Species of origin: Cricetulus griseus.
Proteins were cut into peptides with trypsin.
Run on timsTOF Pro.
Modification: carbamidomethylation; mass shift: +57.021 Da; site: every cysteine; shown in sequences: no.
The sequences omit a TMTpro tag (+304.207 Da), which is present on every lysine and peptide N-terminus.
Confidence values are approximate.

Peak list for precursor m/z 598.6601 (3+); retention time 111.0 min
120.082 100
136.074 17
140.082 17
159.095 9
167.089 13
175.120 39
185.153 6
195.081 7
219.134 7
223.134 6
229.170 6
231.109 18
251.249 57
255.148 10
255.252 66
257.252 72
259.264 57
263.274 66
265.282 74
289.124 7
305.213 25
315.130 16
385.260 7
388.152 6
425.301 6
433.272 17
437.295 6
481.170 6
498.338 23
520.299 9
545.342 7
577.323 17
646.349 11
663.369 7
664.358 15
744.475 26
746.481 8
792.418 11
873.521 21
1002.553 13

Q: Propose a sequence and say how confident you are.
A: {"QSGSQEEFVLLPR": "99%"}

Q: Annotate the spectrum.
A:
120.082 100 immonium F
136.074 17 ?
140.082 17 ?
159.095 9 ?
167.089 13 ?
175.120 39 y1
185.153 6 ?
195.081 7 ?
219.134 7 ?
223.134 6 ?
229.170 6 ?
231.109 18 ?
251.249 57 ?
255.148 10 y2-NH3
255.252 66 ?
257.252 72 ?
259.264 57 ?
263.274 66 ?
265.282 74 ?
289.124 7 ?
305.213 25 whole tag
315.130 16 ?
385.260 7 y3
388.152 6 ?
425.301 6 ?
433.272 17 b1
437.295 6 ?
481.170 6 ?
498.338 23 y4
520.299 9 b2
545.342 7 ?
577.323 17 b3
646.349 11 b4-H2O
663.369 7 ?
664.358 15 b4
744.475 26 y6
746.481 8 ?
792.418 11 b5
873.521 21 y7
1002.553 13 y8

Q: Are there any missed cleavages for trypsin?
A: No.

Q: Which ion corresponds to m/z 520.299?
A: The signal at m/z 520.299 corresponds to b2, namely the first 2 residues (QS), charge 1+.

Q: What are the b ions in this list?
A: b1, b2, b3, b4 and b5.